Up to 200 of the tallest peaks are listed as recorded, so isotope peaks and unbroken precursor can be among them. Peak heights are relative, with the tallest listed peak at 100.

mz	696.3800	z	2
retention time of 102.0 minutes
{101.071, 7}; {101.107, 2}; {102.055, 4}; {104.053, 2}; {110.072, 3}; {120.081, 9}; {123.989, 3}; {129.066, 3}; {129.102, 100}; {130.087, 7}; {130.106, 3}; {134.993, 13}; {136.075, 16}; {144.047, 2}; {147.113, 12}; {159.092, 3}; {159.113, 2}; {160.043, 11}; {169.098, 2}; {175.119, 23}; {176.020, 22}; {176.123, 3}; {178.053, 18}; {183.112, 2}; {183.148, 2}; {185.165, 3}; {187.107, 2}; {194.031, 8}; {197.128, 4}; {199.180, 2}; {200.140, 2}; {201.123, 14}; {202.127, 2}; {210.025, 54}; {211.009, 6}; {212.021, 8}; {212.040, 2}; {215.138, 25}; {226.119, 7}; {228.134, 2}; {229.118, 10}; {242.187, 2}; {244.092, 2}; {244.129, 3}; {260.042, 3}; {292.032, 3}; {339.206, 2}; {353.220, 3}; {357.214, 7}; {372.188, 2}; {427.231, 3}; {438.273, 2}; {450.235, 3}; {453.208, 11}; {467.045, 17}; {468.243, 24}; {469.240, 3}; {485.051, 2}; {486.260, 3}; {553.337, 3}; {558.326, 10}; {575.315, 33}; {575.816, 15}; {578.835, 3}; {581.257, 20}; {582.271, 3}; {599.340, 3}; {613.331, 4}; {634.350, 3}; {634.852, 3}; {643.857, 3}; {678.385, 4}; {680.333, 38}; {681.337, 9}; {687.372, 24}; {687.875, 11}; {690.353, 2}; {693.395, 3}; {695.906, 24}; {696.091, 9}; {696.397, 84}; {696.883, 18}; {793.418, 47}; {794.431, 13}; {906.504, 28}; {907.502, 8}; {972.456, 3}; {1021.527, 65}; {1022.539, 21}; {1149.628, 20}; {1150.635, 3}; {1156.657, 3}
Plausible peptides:
1. EIKDILVQYDR, secure
Modified residues: none
Monoisotopic mass: 1390.7456 Da
Explained intensity: 46%
Cleavages seen: 7 of 10
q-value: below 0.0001
Protein: Small ribosomal subunit protein uS9 (RpS16, Q9W237)
Organism: Drosophila melanogaster
Residues the ladder does not order: E1-I2, V7-Q8, Y9-D10
Peak annotations: 175.119 -> y(1)+; 453.208 -> y(3)+; 680.333 -> y(5)+; 793.418 -> y(6)+; 906.504 -> y(7)+; 1021.527 -> y(8)+; 1149.628 -> y(9)+; 575.315 -> y(9)++; 486.260 -> b(4)+; 599.340 -> b(5)+; 353.220 -> b(3)-H2O+; 468.243 -> b(4)-H2O+; 102.055 -> a(1)+; 215.138 -> a(2)+; 687.372 -> precursor-H2O++; 200.140 -> int. VQ-CO; 201.123 -> int. DI-CO; 228.134 -> int. VQ; 229.118 -> int. DI; 242.187 -> int. IK; 244.129 -> int. KD; 357.214 -> int. IKD; 101.071 -> imm(Q); 101.107 -> imm(K); 136.075 -> imm(Y); 176.123 -> y(1)+ M+1; 202.127 -> int. DI-CO M+1; 575.816 -> y(9)++ M+1; 681.337 -> y(5)+ M+1; 687.875 -> precursor-H2O++ M+1; 907.502 -> y(7)+ M+1; 1022.539 -> y(8)+ M+1; 1150.635 -> y(9)+ M+1

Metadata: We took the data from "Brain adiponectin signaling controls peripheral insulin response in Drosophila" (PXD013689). The analysed material came from Drosophila melanogaster. Sample details: material: whole larvae lysate; extract: anti-Myc immunoprecipitation. The digestion used trypsin. MS instrument: Q Exactive.